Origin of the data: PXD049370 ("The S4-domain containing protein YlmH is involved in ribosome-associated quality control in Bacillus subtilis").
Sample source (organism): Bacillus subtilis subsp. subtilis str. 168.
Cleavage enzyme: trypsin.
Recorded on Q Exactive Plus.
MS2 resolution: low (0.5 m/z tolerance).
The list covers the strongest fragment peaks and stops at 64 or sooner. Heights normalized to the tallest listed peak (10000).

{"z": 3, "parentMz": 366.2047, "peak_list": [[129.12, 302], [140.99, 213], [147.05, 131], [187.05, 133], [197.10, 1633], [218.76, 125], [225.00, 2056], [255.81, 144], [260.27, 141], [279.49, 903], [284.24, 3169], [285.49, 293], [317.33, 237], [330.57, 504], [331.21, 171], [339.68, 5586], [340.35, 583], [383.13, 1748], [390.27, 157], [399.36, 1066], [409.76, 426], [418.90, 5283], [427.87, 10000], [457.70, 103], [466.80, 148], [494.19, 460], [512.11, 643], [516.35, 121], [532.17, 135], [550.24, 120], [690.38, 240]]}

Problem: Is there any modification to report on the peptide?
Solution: Modifications to report: none.

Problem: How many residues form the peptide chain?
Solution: 10 residues.

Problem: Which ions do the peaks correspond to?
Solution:
y1-H2O 129.12
b2-H2O 225.00
y5 2+ 284.24
y6-H2O 2+ 339.68
b4-H2O 383.13
y7 2+ 399.36
y8-H2O 2+ or b8 2+ 418.90
y8 2+ 427.87
b5-H2O 512.11

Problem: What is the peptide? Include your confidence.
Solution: ELGTEGHLIK
Chance of being right: 99%

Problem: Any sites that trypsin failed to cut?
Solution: Count: 0.

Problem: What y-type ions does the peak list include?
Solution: y5, y7 and y8.

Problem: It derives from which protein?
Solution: DNA integrity scanning protein DisA (disA, P37573), residues 214 to 223.